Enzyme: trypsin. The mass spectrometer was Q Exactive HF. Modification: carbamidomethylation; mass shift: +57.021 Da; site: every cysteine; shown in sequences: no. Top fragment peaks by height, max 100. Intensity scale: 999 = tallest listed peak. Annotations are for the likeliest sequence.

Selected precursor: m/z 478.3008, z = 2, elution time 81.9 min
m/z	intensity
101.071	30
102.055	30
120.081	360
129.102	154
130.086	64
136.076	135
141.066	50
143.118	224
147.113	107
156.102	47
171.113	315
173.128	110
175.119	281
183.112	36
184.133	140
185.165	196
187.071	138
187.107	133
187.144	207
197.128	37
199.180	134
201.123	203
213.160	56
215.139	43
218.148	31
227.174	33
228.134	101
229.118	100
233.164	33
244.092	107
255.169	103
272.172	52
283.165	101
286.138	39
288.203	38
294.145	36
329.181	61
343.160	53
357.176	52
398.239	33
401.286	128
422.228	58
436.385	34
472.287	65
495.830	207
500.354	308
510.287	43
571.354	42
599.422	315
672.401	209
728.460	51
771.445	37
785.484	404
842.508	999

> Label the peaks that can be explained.
E immonium	102.055
a2	143.118
b2	171.113
y1	175.119
int VL-CO	185.165
int GE	187.071
int LL-CO	199.180
int EV-CO	201.123
int VL	213.160
int LL	227.174
b3	228.134
int EV	229.118
int GGE	244.092
int GEV	286.138
y2	288.203
a4	329.181
int GGEV	343.160
b4	357.176
y3	401.286
y4	500.354
y5	599.422
y6	728.460
y7	785.484
y8	842.508

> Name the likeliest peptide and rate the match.
LGGEVVLLR
Confidence: near certain, 99%